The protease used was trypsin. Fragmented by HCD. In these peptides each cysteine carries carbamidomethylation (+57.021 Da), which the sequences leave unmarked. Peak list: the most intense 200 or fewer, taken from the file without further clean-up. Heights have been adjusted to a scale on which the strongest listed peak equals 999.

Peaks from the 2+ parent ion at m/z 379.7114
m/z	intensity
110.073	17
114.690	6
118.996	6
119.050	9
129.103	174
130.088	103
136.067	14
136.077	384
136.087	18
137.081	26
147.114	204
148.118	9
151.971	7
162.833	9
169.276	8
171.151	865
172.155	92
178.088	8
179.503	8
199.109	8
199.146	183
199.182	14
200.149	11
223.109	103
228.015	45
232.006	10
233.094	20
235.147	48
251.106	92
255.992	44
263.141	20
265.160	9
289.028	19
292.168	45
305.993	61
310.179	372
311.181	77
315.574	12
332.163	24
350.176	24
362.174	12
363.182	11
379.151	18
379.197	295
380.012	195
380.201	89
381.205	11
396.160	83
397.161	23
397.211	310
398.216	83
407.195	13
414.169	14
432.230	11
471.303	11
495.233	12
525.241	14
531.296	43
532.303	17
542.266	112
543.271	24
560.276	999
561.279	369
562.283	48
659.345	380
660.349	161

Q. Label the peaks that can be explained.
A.
560.276	y4
171.151	a2
136.077	Y immonium
659.345	y5
310.179	y2
561.279	y4 isotope
397.211	y3
147.114	y1
199.146	b2
129.103	y1-H2O
660.349	y5 isotope
542.266	y4-H2O
223.109	YS-CO internal
130.088	y1-NH3
172.155	a2 isotope
251.106	YS internal
398.216	y3 isotope
396.160	YSY-H2O internal
311.181	y2 isotope
235.147	VY-CO internal
562.283	y4 2nd isotope
292.168	y2-H2O
137.081	Y immonium isotope
332.163	VYS-H2O internal
543.271	y4-H2O isotope
350.176	VYS internal
397.161	YSY-H2O internal isotope
233.094	YS-H2O internal
263.141	VY internal
414.169	YSY internal
200.149	b2 isotope
148.118	y1 isotope

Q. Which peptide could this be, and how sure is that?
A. VVYSYK
Chance of being right: 99%

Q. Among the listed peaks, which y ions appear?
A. y1, y2, y3, y4 and y5.

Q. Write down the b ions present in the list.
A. b2.